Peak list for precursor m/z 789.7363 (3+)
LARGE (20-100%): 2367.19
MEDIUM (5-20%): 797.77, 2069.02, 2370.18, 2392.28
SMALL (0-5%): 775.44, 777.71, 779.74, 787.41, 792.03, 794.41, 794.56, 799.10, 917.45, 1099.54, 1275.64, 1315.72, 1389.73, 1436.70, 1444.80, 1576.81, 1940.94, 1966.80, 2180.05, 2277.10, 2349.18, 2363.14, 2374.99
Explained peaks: 794.41 is y6; 1940.94 is y16; 2069.02 is y18 +GA; 1315.72 is b12; 787.41 is b14(2+) +EE; 2180.05 is y19-17; 2367.19 is precursor
Ranking:
#1 (cam)-LQGAHLTSILSHEEQMFVNR	20%
#2 LQGAHLTSILSH(cam)EEQMFVNR	5%
#3 LQGAH(cam)LTSILSHEEQMFVNR	5%
#4 another sequence or form	70%
Precursor neutral mass: 2366.187 Da

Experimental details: Derived from Homo sapiens. The digesting enzyme was trypsin. Mass spectrometer: maXis.